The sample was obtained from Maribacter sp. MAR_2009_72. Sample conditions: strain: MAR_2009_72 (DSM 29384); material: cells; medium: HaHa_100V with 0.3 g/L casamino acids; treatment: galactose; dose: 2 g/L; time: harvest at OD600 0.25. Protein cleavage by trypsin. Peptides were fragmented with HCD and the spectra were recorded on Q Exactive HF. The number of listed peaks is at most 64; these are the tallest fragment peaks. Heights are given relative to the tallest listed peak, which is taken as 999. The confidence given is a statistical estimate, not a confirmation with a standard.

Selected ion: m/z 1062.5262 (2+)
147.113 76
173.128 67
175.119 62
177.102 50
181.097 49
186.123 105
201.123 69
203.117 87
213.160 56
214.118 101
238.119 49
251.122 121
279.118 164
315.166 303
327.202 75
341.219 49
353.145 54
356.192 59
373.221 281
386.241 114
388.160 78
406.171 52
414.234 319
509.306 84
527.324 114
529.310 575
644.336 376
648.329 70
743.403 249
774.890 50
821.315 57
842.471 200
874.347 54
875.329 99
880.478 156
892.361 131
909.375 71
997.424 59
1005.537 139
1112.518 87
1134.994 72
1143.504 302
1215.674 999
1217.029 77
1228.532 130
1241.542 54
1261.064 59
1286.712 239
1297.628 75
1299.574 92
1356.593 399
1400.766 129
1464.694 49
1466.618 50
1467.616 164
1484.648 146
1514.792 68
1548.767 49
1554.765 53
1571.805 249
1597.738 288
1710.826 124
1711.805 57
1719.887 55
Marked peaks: 175.119: y1 | 373.221: y3 | 529.310: y5 | 644.336: y6 | 743.403: y7 | 842.471: y8 | 1005.537: y9 | 1215.674: y11 | 1286.712: y12 | 1400.766: y13 | 1514.792: y14 | 1571.805: y15 | 406.171: b4 | 909.375: b9 | 356.192: y3-NH3 | 388.160: b4-H2O | 821.315: b8-NH3 | 892.361: b9-NH3 | 177.102: a2
ID: GFNSFGNNAPLYVVDGVPTR
Estimated probability: 99%
Mods: none | Chemical formula: C96H142N26O29 | Theoretical neutral mass: 2123.0436 Da | Precursor mass error: -2.7 ppm | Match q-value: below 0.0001 | Neutral mass: 2123.038 Da | Order not shown by the fragments: G1-S4, P10-L11, G16-V17, P18-T19